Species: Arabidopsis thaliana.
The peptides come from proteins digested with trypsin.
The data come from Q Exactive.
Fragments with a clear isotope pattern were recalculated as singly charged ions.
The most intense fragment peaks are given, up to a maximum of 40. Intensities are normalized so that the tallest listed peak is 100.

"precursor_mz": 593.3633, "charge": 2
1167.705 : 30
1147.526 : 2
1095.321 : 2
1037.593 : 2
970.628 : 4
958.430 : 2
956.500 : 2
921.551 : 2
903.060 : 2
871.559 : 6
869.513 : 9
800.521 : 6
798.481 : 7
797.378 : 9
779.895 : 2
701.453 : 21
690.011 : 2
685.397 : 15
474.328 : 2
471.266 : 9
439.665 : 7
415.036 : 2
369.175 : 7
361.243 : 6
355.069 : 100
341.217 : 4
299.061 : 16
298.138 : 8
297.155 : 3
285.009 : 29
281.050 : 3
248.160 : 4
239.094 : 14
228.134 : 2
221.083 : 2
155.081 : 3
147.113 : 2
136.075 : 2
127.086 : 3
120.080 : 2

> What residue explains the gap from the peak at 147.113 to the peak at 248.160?
A gap of 101.047 fits threonine (T), residue mass 101.048.

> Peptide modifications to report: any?
None.

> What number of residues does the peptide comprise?
The peptide is 12 residues long.

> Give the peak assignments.
147.11 (y1 +K), 248.16 (y2 +T), 361.24 (y3 +I), 474.33 (y4 +I), 701.45 (y7 +GAV), 800.52 (y8 +V), 871.56 (y9 +A), 970.63 (y10 +V), 297.16 (b3-H2O), 298.14 (b3-NH3), 369.18 (b4-NH3), 228.13 (internal AVG), 341.22 (internal GAVI)

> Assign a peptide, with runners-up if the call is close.
QSVAVGAVIITK, 0.99

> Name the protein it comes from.
Signal recognition particle subunit SRP54 3 (SRP-54C, P49967), residues 238 to 249 (not unique: other genes encoding it, 2).

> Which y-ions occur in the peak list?
y1, y2, y3, y4, y7, y8, y9 and y10.